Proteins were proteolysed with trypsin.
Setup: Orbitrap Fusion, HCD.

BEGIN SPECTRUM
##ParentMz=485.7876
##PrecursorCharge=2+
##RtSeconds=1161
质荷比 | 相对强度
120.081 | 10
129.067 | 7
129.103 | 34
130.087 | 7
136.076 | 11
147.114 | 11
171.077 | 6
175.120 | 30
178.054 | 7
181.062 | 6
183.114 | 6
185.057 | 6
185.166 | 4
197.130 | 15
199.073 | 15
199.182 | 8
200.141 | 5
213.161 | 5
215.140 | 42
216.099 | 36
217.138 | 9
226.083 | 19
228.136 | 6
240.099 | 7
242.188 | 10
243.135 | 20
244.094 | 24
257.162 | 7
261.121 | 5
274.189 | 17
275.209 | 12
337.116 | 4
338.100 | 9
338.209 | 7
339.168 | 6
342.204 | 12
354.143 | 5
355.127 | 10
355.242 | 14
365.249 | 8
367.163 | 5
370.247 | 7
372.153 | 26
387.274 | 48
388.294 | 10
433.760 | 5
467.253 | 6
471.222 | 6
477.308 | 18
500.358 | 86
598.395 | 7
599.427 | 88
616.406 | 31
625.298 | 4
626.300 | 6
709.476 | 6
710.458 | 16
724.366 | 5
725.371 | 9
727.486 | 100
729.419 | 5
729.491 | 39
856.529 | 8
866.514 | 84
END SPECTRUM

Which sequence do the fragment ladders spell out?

The 2+ precursor at m/z 485.7876 corresponds to a neutral mass of 969.561 Da.

Here is the y series, read from the C-terminus and starting from water plus a proton (19.018):
y1 175.120: +156.102 = R
y2 274.189: +99.069 = V
y3 387.274: +113.085 = L/I
y4 500.358: +113.084 = L/I
y5 599.427: +99.069 = V
y6 727.486: +128.059 = Q
y7 856.529: +129.043 = E
Mass difference, last y ion to MH+: 114.04 = N

Starting from a proton (1.007), the b series reads from the N-terminus:
b2 244.094: +243.087 = a gap, perhaps D + Q, or E + N, or G + W
b3 372.153: +128.059 = Q
b4 471.222: +99.069 = V

The peptide in the match is NEQVILVR, at 969.561 Da by calculation. The ladders do not distinguish L from I.

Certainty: 99%
Assigned peaks: 175.120 = y1; 185.166 = internal-VI-CO; 200.141 = internal-QV-CO; 213.161 = internal-VI; 216.099 = a2; 226.083 = b2-H2O; 228.136 = internal-QV; 244.094 = b2; 257.162 = y2-NH3; 274.189 = y2; 354.143 = b3-H2O; 355.127 = b3-NH3; 370.247 = y3-NH3; 372.153 = b3; 387.274 = y3; 471.222 = b4; 500.358 = y4; 599.427 = y5; 710.458 = y6-NH3; 727.486 = y6; 856.529 = y7